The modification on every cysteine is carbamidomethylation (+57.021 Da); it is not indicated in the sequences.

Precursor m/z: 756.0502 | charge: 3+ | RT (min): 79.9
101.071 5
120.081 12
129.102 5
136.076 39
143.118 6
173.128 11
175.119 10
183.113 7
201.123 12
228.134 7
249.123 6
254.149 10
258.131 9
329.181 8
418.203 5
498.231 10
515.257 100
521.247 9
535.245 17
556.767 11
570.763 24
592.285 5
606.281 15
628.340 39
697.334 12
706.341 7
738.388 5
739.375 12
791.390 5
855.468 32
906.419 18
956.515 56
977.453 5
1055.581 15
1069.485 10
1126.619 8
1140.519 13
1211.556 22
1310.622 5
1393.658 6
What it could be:
* FTEKDGIDYAAVTVQLPGGER 99%
Mods: none
Formula: C100H156N26O34
Error: +0.5 ppm
Matched intensity: 91%
Bond coverage: 12 of 20
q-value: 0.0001
Organism: Marchantia polymorpha
Fragment ions: y1 at 175.119; y4 at 418.203; y5 at 515.257; y5^2+ at 258.131; y6 at 628.340; y8 at 855.468; y9 at 956.515; y10 at 1055.581; y11 at 1126.619; b2 at 249.123; b7 at 791.390; b8 at 906.419; b9 at 1069.485; b9^2+ at 535.245; b10 at 1140.519; b10^2+ at 570.763; b11 at 1211.556; b11^2+ at 606.281; b12 at 1310.622; b13^2+ at 706.341; y5-17 at 498.231; y7-17 at 739.375; b13-18 at 1393.658; b13-18^2+ at 697.334; int(VT-28) at 173.128; int(VT-18) at 183.113; int(VT) at 201.123; int(VQ) at 228.134; int(TVQ) at 329.181; Imm-Q at 101.071; Imm-F at 120.081; Imm-Y at 136.076

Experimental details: Sample from Marchantia polymorpha. Sample details: run type: fraction series; material: thallus with rhizoids; pooled conditions: Tak-1, Tak-2, Mpfer-1, Mpmri-1; extract: strong cation exchange fractionation; fraction: SCX fraction 6. Proteolytic enzyme: trypsin. Measured on Q Exactive Plus (HCD).